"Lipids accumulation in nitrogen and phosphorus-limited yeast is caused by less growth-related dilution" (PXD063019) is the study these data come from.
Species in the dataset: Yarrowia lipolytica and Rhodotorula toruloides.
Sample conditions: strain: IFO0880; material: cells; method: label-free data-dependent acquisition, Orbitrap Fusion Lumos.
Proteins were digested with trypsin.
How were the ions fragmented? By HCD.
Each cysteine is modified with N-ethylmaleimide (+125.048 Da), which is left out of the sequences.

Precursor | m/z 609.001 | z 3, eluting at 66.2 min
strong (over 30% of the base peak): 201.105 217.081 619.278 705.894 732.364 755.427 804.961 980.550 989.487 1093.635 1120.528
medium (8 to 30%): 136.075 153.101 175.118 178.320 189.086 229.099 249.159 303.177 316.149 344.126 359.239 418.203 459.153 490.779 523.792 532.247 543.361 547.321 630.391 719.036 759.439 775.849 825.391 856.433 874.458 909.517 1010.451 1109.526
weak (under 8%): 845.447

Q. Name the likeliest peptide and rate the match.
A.
1. SEVVGRPLAALLSNDGAR - high

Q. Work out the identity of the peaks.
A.
175.118,y1
189.086,a2
217.081,b2
303.177,y3
316.149,b3
418.203,y4
490.779,b10^2+
532.247,y5
547.321,b11^2+
619.278,y6
705.894,y14^2+
732.364,y7
755.427,y15^2+
804.961,y16^2+
845.447,y8
909.517,b9
980.550,b10
1093.635,b11